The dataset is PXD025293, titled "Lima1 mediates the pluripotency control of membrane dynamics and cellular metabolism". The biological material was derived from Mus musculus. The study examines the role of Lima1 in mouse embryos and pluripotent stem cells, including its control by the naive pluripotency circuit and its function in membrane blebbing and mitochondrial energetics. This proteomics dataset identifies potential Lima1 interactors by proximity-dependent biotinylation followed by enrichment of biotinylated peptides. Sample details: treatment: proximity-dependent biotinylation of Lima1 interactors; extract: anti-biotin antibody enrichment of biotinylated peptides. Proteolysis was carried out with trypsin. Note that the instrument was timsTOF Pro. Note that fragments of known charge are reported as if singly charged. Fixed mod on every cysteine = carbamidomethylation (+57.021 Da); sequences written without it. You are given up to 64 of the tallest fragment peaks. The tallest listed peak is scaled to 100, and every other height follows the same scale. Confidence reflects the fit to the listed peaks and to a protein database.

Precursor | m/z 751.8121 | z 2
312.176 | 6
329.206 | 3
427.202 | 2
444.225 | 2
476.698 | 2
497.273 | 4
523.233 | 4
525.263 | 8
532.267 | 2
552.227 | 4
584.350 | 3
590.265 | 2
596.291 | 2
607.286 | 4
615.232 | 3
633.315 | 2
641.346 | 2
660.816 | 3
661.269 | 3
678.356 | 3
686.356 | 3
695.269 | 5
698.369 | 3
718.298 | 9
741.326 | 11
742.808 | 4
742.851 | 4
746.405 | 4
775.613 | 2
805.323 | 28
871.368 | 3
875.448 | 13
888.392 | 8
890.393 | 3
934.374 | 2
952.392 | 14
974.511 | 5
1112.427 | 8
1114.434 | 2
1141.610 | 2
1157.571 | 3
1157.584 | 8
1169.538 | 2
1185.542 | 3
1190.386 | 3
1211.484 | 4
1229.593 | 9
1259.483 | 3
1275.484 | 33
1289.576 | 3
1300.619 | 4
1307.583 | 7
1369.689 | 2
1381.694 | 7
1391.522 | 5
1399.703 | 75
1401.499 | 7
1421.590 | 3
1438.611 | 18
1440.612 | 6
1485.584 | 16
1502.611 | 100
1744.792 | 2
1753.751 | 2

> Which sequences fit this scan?
  LNYCFSGM(ox)SDHR, confident, 99%

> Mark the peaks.
- 1502.61: precursor+
- 1275.48: y10+
- 805.32: y7+
- 952.39: y8+
- 741.33: y7-CH4SO+
- 718.30: y6+
- 888.39: y8-CH4SO+
- 1112.43: y9+
- 312.18: y2+
- 695.27: y11++
- 1211.48: y10-CH4SO+
- 742.81: precursor-H2O++
- 661.27: y5+
- 476.70: y8++
- 934.37: y8-H2O+
- 427.20: y3+

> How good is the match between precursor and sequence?
Theory gives m/z 751.8112; the error is then +1.2 ppm.

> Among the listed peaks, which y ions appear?
y2, y3, y5, y6, y7, y8, y9, y10 and y11.

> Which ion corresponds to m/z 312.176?
At m/z 312.176: y2+, corresponding to the last 2 residues (HR), charge 1+.

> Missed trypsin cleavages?
None.